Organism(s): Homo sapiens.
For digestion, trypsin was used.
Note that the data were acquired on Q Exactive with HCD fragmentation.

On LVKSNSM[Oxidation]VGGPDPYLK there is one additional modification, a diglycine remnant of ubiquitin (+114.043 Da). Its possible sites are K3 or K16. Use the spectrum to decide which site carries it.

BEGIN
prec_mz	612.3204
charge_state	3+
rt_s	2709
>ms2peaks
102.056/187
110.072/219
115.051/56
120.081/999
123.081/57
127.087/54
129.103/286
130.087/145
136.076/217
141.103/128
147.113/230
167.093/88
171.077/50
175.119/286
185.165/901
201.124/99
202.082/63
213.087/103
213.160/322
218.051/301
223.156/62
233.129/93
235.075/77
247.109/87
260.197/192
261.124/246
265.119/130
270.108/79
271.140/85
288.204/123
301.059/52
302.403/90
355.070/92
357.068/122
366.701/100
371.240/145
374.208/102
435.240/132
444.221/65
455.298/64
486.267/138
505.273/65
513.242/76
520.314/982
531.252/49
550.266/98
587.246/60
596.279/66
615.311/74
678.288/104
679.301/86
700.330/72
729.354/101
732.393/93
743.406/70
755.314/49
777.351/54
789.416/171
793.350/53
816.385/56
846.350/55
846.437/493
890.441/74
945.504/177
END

So it is K3: LVK[GG]SNSM[Oxidation]VGGPDPYLK. With the modification on K3 there is a fit to y_1 at 147.113, y_2 at 260.197 and y_4 at 520.314; with it on K16 there is not.

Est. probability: 99%
What each peak is:
147.113	y_1
260.197	y_2
520.314	y_4
732.393	y_6
366.701	y_6^2+
789.416	y_7
846.437	y_8
945.504	y_9
213.160	b_2
455.298	b_3
743.406	b_6
890.441	b_7
129.103	y_1-18
130.087	y_1-17
185.165	a_2
115.051	int GG
202.082	int SN
213.087	int PD
233.129	int PY-28
235.075	int SM[Oxidation]
261.124	int PY
270.108	int GPD
374.208	int PYL
444.221	int K[GG]SN
531.252	int K[GG]SNS
136.076	imm Y